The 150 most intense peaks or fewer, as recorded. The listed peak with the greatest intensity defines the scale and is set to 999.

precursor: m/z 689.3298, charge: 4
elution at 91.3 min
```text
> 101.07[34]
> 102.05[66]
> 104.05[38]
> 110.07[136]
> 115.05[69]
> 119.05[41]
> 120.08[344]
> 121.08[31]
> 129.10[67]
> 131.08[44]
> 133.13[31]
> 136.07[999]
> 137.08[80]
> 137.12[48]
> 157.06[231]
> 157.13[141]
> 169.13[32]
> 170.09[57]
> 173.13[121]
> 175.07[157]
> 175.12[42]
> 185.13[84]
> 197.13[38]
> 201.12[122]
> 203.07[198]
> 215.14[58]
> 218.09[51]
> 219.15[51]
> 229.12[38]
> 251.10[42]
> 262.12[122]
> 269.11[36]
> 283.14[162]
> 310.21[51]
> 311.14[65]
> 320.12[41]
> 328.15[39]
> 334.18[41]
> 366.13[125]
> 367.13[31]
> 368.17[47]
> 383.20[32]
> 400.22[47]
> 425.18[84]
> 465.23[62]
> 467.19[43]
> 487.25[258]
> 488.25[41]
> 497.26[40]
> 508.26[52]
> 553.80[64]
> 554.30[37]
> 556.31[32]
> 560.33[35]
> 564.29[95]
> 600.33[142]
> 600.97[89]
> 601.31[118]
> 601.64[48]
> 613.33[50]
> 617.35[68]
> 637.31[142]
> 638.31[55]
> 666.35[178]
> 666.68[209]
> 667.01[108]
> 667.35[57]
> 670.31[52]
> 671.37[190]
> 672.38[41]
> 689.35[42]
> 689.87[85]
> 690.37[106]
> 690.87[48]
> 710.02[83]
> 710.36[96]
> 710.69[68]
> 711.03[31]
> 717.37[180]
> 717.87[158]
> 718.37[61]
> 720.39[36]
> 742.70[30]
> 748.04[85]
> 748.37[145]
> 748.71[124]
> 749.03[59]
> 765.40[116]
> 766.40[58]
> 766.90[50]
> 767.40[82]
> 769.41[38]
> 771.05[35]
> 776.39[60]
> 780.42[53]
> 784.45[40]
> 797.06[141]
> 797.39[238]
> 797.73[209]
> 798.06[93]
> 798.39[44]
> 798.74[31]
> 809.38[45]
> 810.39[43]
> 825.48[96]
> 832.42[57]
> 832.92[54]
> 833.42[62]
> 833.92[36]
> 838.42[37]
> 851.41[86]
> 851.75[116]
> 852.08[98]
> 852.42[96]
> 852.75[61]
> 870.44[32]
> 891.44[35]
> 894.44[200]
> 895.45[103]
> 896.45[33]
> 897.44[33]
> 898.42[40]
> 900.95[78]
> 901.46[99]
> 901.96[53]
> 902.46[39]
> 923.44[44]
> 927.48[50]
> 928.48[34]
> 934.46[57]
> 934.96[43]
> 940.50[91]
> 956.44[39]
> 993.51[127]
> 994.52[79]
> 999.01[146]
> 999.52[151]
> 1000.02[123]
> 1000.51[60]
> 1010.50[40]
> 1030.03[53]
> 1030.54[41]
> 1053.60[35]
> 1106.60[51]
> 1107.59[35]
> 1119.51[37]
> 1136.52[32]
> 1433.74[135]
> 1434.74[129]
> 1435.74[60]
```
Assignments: 175.12 y1 +R, 508.26 y3 +FW, 637.31 y4 +E, 765.40 y5 +K, 383.20 y5++, 894.44 y6 +E, 993.51 y7 +V, 497.26 y7++, 1106.60 y8 +L, 553.80 y8++, 1433.74 y11 +PTE, 717.37 y11++, 832.42 y13++ +MV, 900.95 y14++ +H, 600.97 y14+++, 999.01 y16++ +PV, 666.35 y16+++, 710.02 y17+++ +M, 748.04 y18+++ +N, 797.06 y19+++ +F, 851.41 y20+++ +Y, 203.07 b2 +SD, 366.13 b3 +Y, 748.37 y5-NH3, 175.07 a2, 169.13 internal-PV-CO, 197.13 internal-PV, 201.12 internal-VE-CO, 229.12 internal-VE, 262.12 internal-FN, 269.11 internal-HM, 283.14 internal-YF-CO, 311.14 internal-YF, 328.15 internal-PTE, 334.18 internal-PVH, 368.17 internal-VHM, 425.18 internal-YFN, 465.23 internal-MPVH, 564.29 internal-PVHMV, 102.05 immonium E, 104.05 immonium M, 110.07 immonium H, 120.08 immonium F, 136.07 immonium Y, 121.08 immonium F iso1, 137.08 immonium Y iso1, 367.13 b3 iso1, 554.30 y8++ iso1, 601.31 y14+++ iso1, 601.64 y14+++ iso2, 638.31 y4 iso1, 666.68 y16+++ iso1, 667.01 y16+++ iso2, 667.35 y16+++ iso3, 710.36 y17+++ iso1, 710.69 y17+++ iso2, 711.03 y17+++ iso3, 717.87 y11++ iso1, 718.37 y11++ iso2, 766.40 y5 iso1, 797.39 y19+++ iso1, 797.73 y19+++ iso2, 798.06 y19+++ iso3, 832.92 y13++ iso1, 833.42 y13++ iso2, 833.92 y13++ iso3, 851.75 y20+++ iso1, 852.08 y20+++ iso2, 852.42 y20+++ iso3, 895.45 y6 iso1, 896.45 y6 iso2, 901.46 y14++ iso1, 901.96 y14++ iso2, 902.46 y14++ iso3, 994.52 y7 iso1, 999.52 y16++ iso1, 1000.02 y16++ iso2, 1000.51 y16++ iso3, 1434.74 y11 iso1, 1435.74 y11 iso2
Matches:
* SDYFNMPVHMVPTELVEKEFWR (almost certain)
PTMs: none
Intensity explained: 66%
Bonds covered: 15 of 21
Measured neutral mass: 2753.290 Da
Order not fixed by the main ion series: S1-D2, P7-V8, M10-V11, P12-E14, F20-W21

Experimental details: Organism of origin: Homo sapiens. Conditions of this sample: extract: whole proteome; method: triplex SILAC (light/medium/heavy), basic reversed-phase fractionation, Q Exactive; silac mix: light lenalidomide 1 uM, medium lenalidomide 10 uM, heavy DMSO; fraction: 22. Digested with trypsin. Fragmentation | HCD.